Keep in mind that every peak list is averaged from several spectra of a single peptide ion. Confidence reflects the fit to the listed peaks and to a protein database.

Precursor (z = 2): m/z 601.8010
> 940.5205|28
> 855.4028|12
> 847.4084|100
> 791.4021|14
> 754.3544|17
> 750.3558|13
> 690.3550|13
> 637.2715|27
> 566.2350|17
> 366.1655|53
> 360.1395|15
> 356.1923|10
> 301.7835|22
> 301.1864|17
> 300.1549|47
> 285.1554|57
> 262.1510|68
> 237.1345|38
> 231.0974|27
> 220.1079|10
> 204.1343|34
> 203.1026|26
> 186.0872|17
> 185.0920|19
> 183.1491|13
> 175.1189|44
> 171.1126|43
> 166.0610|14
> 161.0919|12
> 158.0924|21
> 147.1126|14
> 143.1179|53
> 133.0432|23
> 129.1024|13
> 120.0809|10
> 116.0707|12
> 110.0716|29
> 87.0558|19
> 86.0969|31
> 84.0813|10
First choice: GINAPLASSC(+57.02)GR, 0.99
Mods: carbamidomethylation on C10; Chemical formula: C48H83N17O17S; Calculated monoisotopic mass: 1201.5874 Da; Explained intensity: 43%; Backbone bonds with an ion: 7 of 11; Protein match: Carbamoyltransferase HypF (hypF, P30131)
Peak annotations: y1 = 175.1189 | y5 = 566.2350 | y6 = 637.2715 | y7 = 750.3558 | y8 = 847.4084 | b2 = 171.1126 | b3 = 285.1554 | b4 = 356.1923 | y1-NH3 = 158.0924 | a2 = 143.1179 | L/I immonium = 86.0969 | N immonium = 87.0558 | C(cam) immonium = 133.0432

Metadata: Sample species: Escherichia coli. Fragmentation technique: HCD.